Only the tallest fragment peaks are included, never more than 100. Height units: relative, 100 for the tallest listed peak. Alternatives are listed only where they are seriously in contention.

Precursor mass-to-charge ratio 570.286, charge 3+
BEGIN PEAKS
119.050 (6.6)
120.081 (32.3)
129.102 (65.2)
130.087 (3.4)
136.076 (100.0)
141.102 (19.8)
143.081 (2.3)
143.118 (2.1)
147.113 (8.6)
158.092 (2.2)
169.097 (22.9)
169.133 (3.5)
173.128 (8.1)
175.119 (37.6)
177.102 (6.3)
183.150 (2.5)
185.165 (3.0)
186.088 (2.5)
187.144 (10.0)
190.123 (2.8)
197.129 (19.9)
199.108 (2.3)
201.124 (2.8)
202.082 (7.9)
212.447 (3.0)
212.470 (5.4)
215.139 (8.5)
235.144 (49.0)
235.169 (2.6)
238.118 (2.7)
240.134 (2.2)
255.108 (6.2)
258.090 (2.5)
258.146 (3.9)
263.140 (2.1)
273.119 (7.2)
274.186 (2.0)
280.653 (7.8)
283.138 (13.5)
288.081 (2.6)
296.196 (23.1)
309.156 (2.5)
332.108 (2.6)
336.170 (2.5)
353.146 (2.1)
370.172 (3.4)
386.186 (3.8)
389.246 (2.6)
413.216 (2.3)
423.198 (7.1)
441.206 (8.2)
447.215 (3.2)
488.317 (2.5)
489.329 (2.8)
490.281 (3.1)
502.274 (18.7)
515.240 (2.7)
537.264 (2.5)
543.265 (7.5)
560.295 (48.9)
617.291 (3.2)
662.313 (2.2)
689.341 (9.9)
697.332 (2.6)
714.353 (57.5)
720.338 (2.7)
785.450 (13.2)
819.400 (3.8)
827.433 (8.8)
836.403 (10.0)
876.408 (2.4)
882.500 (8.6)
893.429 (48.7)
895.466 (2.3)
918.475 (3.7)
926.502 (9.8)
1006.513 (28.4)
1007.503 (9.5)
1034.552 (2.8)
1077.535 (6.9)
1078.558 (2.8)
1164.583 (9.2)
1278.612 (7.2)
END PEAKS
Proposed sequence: YVPANSALGFEPC[Carbamidomethyl]KR
Reliability: near certain
Runners-up: -
Formula: C76H117N21O22S
Theoretical neutral mass: 1707.8403 Da
Intensity explained: 60%
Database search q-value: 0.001
Order taken from the database: Y1-V2, P3-A4, P12-K14
Annotated peaks: 136.08 = imm(Y); 235.14 = a2; 560.30 = y4; 893.43 = y7; 175.12 = y1; 120.08 = imm(F); 1006.51 = y8; 169.10 = internal PA; 197.13 = internal VP; 141.10 = internal PA-CO; 283.14 = internal PAN; 836.40 = y6; 689.34 = y5; 1164.58 = y10; 441.21 = internal PANSA; 202.08 = internal NS; 280.65 = y4++; 543.27 = y4-NH3; 1278.61 = y11; 273.12 = internal ANS; 1077.54 = y9; 255.11 = internal ANS-H2O; 386.19 = internal PC[Carbamidomethyl]K; 169.13 = internal VP-CO; 370.17 = internal PANS; 447.22 = y7++; 258.09 = internal PC[Carbamidomethyl]; 336.17 = y5-H2O++; 186.09 = internal AN; 876.41 = y7-NH3; 413.22 = b4-H2O; 158.09 = y1-NH3; 263.14 = b2

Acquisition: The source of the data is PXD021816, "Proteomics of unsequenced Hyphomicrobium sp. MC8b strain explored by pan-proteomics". Derived from Hyphomicrobium sp. MC8b. Protease for the digest: trypsin. Data acquired on Q Exactive HF.